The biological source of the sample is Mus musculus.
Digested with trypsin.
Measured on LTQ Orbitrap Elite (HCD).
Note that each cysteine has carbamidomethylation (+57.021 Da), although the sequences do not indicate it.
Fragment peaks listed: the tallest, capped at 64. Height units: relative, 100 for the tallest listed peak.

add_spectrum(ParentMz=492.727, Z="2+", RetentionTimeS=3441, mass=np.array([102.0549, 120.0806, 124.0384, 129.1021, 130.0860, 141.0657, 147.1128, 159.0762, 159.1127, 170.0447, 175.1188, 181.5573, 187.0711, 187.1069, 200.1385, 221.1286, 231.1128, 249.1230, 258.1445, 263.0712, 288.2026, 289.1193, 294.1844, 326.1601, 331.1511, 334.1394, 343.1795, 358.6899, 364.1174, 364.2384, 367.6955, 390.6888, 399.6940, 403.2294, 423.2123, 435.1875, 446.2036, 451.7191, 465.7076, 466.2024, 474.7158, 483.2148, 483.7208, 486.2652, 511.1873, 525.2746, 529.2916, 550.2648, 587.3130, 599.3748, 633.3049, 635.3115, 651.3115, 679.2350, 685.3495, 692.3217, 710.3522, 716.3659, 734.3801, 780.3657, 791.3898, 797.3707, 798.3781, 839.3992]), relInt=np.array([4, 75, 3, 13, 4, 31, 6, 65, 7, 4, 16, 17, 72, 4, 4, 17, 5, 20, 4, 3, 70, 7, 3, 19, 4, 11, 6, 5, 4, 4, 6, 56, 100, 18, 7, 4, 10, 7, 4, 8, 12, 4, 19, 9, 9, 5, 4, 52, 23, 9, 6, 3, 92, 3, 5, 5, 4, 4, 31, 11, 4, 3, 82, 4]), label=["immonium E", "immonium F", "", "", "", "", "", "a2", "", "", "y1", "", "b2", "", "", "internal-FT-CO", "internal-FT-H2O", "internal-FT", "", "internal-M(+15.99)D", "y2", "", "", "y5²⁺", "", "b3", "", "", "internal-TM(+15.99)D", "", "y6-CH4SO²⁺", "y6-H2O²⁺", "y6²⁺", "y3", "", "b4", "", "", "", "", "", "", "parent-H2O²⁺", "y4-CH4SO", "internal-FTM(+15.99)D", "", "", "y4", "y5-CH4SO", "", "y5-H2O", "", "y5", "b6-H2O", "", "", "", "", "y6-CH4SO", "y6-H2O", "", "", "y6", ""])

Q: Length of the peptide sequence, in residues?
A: 8 residues in total.

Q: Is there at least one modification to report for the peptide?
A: Yes - oxidation on M5.

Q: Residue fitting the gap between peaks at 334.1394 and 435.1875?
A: gap=101.0481; residue=threonine (T); residue mass=101.0477

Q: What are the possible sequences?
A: GEFTM(+15.99)DLR (confidence 99%)